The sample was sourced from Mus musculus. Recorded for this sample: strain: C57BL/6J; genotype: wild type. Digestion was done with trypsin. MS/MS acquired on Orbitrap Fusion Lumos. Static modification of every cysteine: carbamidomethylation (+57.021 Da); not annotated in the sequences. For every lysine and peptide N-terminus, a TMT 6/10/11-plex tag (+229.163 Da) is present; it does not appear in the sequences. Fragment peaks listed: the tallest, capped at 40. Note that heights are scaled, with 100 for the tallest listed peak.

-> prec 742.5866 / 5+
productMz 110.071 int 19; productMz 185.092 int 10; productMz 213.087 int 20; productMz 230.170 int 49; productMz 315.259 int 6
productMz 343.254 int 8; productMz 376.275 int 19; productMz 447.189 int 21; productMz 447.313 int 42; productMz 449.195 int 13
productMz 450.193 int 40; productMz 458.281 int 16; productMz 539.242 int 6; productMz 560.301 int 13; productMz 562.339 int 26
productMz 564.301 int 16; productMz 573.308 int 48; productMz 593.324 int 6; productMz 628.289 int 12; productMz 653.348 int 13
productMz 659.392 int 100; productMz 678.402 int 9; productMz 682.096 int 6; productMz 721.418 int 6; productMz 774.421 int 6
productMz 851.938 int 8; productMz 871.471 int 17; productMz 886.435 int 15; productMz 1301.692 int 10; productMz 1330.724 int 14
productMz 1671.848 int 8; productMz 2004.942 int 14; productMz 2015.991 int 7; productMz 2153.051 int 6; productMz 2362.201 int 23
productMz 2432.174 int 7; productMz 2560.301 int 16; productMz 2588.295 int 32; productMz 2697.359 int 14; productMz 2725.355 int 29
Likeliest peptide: IDDPTDSKPEDW[Dioxidation]DKPEHIPDPDAK
Chance of being right: 0.85
Next best: nothing close
PTMs: dioxidation on W12 | Molecular formula: C152[13C]16H258N34[15N]4O55 | Precursor mass error: -0.3 ppm | Intensity explained: 74% | Backbone bonds with an ion: 16 of 23 | Neutral mass: 3707.897 Da | Order not shown by the fragments: P4-D6, S7-K8, P9-D11, W12-D13, P15-E16
Marked peaks: 659.392 y4, 230.170 cleaved tag, 573.308 b3, 447.313 y2, 2588.295 b16, 2725.355 b17, 562.339 y3, 2362.201 b14, 213.087 internal-DP, 110.071 imm(H), 376.275 y1, 871.471 y6, 2560.301 a16, 458.281 b2, 886.435 b6, 2004.942 b13, 1330.724 b8, 2697.359 a17, 185.092 internal-DP-CO, 343.254 b1, 1671.848 b11, 315.259 a1, 774.421 y5, 721.418 internal-KPEH